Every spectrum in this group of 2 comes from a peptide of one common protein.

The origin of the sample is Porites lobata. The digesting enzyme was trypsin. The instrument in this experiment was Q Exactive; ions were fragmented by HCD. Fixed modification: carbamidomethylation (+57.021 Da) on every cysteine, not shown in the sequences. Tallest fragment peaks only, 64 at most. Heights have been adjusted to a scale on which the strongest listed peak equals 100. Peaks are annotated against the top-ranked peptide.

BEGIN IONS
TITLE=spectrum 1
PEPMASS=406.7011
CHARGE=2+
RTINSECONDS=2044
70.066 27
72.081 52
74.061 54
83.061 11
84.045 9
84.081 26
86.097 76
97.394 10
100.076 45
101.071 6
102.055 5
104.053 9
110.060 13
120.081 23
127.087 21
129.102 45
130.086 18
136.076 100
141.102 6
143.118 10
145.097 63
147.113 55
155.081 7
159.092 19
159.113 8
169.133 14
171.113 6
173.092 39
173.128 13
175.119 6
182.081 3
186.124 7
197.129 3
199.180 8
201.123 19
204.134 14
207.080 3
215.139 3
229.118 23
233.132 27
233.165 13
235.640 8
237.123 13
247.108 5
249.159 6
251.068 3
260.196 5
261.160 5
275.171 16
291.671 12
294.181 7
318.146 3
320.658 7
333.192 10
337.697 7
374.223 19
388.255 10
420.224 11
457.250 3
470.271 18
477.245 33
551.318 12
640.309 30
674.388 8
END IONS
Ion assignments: 147.113 [y1 +K]; 333.192 [y2 +W]; 420.224 [y3 +S]; 477.245 [y4 +G]; 640.309 [y5 +Y]; 320.658 [y5^2]; 173.092 [b2 +AT]; 129.102 [y1-18]; 130.086 [y1-17]; 155.081 [b2-18]; 318.146 [b3-18]; 145.097 [a2]; 74.061 [Imm-T]; 84.081 [Imm-K-17]; 136.076 [Imm-Y]; 159.092 [Imm-W]
Assignment: ATYGSWK - 0.98

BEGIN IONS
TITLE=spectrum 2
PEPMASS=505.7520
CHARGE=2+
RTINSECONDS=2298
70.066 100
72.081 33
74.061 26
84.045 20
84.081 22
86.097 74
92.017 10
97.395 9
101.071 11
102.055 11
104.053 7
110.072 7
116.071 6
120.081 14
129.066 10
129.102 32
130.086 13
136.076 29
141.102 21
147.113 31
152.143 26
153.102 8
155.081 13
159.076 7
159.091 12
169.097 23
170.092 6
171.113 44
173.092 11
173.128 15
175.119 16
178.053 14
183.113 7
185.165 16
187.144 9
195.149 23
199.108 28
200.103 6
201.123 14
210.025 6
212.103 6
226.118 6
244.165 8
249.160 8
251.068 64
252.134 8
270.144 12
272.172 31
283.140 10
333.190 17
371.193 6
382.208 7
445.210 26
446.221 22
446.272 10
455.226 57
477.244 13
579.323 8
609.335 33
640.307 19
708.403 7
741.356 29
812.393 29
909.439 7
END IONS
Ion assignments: 147.113 [y1 +K]; 333.190 [y2 +W]; 477.244 [y4 +GS]; 640.307 [y5 +Y]; 741.356 [y6 +T]; 812.393 [y7 +A]; 909.439 [y8 +P]; 455.226 [y8^2]; 199.108 [b2 +TP]; 270.144 [b3 +A]; 371.193 [b4 +T]; 129.102 [y1-18]; 130.086 [y1-17]; 446.221 [y8-18^2]; 252.134 [b3-18]; 74.061 [a1]; 171.113 [a2]; 141.102 [internal PA-28]; 155.081 [internal AT-18]; 169.097 [internal PA]; 173.092 [internal AT]; 70.066 [Imm-P]; 84.081 [Imm-K-17]; 136.076 [Imm-Y]; 159.091 [Imm-W]
Assignment: TPATYGSWK - 0.99

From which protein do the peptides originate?
Peptidase S9 prolyl oligopeptidase catalytic domain-containing protein (PLOB_00029391, A0ABN8NVU3).

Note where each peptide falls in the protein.
TPATYGSWK (4-12), ATYGSWK (6-12).

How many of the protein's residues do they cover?
Sequence coverage is 1% (9 of 662 residues).